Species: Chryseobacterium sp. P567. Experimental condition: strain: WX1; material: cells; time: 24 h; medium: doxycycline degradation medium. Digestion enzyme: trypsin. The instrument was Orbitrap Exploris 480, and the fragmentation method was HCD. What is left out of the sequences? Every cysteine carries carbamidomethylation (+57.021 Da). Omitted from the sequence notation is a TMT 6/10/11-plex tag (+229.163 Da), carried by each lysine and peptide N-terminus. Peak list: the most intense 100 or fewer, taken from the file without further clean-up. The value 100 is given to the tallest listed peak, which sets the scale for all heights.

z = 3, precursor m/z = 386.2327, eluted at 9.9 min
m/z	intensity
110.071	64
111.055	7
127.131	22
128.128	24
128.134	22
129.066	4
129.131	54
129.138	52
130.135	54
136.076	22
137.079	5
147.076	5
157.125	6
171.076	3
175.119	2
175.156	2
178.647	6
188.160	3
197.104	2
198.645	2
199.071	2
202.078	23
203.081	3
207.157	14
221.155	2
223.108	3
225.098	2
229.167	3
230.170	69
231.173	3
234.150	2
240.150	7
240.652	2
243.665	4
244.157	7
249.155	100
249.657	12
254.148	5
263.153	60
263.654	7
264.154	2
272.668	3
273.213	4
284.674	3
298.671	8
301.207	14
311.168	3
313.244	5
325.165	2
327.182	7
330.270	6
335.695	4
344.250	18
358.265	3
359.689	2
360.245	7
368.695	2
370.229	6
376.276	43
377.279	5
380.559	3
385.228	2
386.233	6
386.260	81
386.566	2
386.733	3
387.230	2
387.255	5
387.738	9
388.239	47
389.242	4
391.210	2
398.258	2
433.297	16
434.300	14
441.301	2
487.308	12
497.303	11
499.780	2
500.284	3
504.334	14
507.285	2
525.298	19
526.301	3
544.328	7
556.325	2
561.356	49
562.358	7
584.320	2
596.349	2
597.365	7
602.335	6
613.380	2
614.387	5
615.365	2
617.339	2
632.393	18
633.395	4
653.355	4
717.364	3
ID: ASHAGQK
Est. probability: 0.99
Modified residues: only the fixed ones | Elemental formula: C44[13C]8H87N13[15N]2O14 | Intensity explained: 63% | Observed mass: 1155.676 Da | Residues the ladder does not order: none
Ions assigned: 230.170 -> cleaved tag | 110.071 -> H immonium | 263.153 -> b3++ | 130.135 -> reporter ion | 129.131 -> reporter ion | 129.138 -> reporter ion | 561.356 -> y3 | 388.239 -> b2 | 376.276 -> y1 | 128.128 -> reporter ion | 127.131 -> reporter ion | 128.134 -> reporter ion | 525.298 -> b3 | 632.393 -> y4 | 504.334 -> y2 | 301.207 -> b1 | 487.308 -> y2-NH3 | 497.303 -> a3 | 298.671 -> b4++ | 360.245 -> a2 | 327.182 -> b5++ | 244.157 -> y2-NH3++ | 544.328 -> y3-NH3 | 562.358 -> y3 iso1 | 263.654 -> b3++ iso1 | 386.233 -> precursor+++ | 370.229 -> b2-H2O | 254.148 -> b3-H2O++ | 377.279 -> y1 iso1 | 389.242 -> b2 iso1 | 129.066 -> int AG | 273.213 -> a1 | 633.395 -> y4 iso1 | 653.355 -> b5 | 380.559 -> precursor-NH3+++ | 272.668 -> y3-NH3++ | 526.301 -> b3 iso1 | 231.173 -> cleaved tag iso1 | 358.265 -> y1-H2O | 615.365 -> y4-NH3 | 507.285 -> b3-H2O | 391.210 -> b6++ | 386.566 -> precursor+++ iso1 | 197.104 -> int SH-CO | 264.154 -> b3++ iso2 | 225.098 -> int SH